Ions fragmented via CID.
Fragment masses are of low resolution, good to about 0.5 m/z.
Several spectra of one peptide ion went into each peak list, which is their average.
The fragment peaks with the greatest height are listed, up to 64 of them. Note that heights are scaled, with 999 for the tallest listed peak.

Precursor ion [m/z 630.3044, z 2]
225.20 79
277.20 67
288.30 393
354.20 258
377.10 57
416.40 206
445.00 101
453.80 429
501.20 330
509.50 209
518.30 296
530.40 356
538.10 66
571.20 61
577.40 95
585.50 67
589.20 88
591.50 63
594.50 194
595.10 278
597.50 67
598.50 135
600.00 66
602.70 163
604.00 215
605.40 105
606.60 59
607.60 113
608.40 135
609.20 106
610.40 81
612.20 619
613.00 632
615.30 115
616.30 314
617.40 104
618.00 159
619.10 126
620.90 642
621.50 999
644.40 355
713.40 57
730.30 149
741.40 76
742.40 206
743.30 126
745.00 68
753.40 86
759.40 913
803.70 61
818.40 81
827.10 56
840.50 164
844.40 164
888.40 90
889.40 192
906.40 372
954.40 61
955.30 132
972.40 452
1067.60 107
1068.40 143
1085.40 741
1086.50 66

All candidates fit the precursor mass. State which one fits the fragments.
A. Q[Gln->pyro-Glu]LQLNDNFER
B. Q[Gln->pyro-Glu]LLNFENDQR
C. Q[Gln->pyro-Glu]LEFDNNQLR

Q[Gln->pyro-Glu]LEFDNNQLR (C). b and y ions with a match: 4 for A, 3 for B and 16 for C.

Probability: 0.99
Ion assignments:
* 621.50 = precursor-H2O++
* 759.40 = y6
* 1085.40 = b9
* 972.40 = b8
* 453.80 = y7++
* 288.30 = y2
* 906.40 = y7
* 530.40 = y4
* 644.40 = y5
* 501.20 = b4
* 616.30 = b5
* 518.30 = y8++
* 354.20 = b3
* 416.40 = y3
* 742.40 = y6-NH3
* 889.40 = y7-NH3
* 844.40 = b7
* 730.30 = b6
* 1068.40 = b9-NH3
* 955.30 = b8-NH3
* 743.30 = y6-NH3 isotope
* 1067.60 = b9-H2O
* 617.40 = b5 isotope
* 888.40 = y7-H2O
* 225.20 = b2
* 741.40 = y6-H2O
* 1086.50 = b9 isotope
* 954.40 = b8-H2O
* 713.40 = b6-NH3